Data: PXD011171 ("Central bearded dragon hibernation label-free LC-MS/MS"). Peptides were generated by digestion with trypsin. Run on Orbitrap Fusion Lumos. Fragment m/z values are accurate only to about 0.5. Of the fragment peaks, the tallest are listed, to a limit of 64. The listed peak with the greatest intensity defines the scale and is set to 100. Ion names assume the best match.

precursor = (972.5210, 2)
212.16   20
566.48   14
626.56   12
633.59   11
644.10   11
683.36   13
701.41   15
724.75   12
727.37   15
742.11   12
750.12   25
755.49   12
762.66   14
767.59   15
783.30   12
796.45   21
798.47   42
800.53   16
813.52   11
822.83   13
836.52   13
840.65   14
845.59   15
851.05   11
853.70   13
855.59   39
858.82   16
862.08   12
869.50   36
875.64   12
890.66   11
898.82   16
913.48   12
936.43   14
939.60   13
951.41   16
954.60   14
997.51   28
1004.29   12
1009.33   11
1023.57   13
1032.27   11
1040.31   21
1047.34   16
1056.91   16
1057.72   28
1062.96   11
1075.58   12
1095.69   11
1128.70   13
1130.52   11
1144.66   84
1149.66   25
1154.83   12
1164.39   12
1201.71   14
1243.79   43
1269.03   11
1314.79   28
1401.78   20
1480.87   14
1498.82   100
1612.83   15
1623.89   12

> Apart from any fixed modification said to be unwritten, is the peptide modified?
Negative.

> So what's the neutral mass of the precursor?
The m/z less the proton mass (1.00728), all multiplied by 2, is 1943.027 Da.

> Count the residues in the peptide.
Peptide length = 18 residues.

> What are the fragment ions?
- 1498.82: y14
- 1144.66: y10
- 1243.79: y11
- 798.47: y7
- 855.59: y16++
- 869.50: y8
- 997.51: y9
- 1314.79: y12
- 750.12: y14++
- 1401.78: y13
- 800.53: b8 or b15++
- 1612.83: y15
- 701.41: y6 or b7
- 683.36: b7-H2O or y6-H2O
- 1075.58: b10
- 783.30: b8-NH3

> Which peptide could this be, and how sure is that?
{"FSPNPSAVFQAPSRILNV": 0.99}

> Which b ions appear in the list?
b10.